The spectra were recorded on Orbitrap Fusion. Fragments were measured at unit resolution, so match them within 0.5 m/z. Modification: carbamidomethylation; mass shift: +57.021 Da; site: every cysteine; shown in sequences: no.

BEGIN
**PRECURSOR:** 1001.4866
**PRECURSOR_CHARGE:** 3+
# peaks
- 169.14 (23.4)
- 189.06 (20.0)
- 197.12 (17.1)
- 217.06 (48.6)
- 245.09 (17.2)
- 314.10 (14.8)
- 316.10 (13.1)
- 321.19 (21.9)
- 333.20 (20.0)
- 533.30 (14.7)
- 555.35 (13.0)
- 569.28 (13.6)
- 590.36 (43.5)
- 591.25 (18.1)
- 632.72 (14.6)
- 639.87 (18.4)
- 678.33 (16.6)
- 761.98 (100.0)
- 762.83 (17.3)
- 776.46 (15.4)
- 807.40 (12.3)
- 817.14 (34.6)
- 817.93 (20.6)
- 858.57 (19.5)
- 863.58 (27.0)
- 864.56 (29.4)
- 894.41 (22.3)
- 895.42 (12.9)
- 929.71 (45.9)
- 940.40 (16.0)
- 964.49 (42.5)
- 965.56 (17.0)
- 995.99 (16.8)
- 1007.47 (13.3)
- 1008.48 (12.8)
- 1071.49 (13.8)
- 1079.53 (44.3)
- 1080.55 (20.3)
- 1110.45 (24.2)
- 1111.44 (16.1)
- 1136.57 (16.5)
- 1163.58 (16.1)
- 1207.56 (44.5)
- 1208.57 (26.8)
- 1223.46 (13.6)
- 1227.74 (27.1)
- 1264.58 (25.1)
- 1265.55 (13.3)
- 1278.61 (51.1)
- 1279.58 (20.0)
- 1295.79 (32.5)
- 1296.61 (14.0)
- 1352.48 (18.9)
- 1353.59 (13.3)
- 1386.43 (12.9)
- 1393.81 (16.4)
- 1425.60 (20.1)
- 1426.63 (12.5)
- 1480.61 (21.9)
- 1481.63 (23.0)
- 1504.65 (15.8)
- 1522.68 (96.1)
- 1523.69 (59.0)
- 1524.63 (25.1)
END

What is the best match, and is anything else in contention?
SEPVK(+8.01)EESSELEQPFAQDTSSVGPDR(+10.01)K(+8.01)
P(correct): 99%

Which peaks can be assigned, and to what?
189.06 is a2, 217.06 is b2, 314.10 is b3, 321.19 is y2, 533.30 is y4, 590.36 is y5, 591.25 is y5+i, 639.87 is y12²⁺, 678.33 is b6, 761.98 is y14²⁺, 776.46 is y7, 807.40 is b7, 863.58 is y8, 894.41 is b8, 895.42 is b8+i, 929.71 is y25³⁺, 964.49 is y9, 965.56 is y9+i, 1079.53 is y10, 1080.55 is y10+i, 1110.45 is b10, 1111.44 is b10+i, 1207.56 is y11, 1208.57 is y11+i, 1223.46 is b11, 1227.74 is y22²⁺, 1278.61 is y12, 1279.58 is y12+i, 1295.79 is y23²⁺, 1352.48 is b12, 1353.59 is b12+i, 1393.81 is y25²⁺, 1425.60 is y13, 1426.63 is y13+i, 1480.61 is b13, 1481.63 is b13+i, 1522.68 is y14, 1523.69 is y14+i

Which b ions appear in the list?
b2, b3, b6, b7, b8, b10, b11, b12 and b13.

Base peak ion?
Assignment for m/z 761.98: y14²⁺, i.e. the last 14 residues (PFAQDTSSVGPDRK), charge 2+.

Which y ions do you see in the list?
y2, y4, y5, y7, y8, y9, y10, y11, y12, y13, y14, y22, y23 and y25.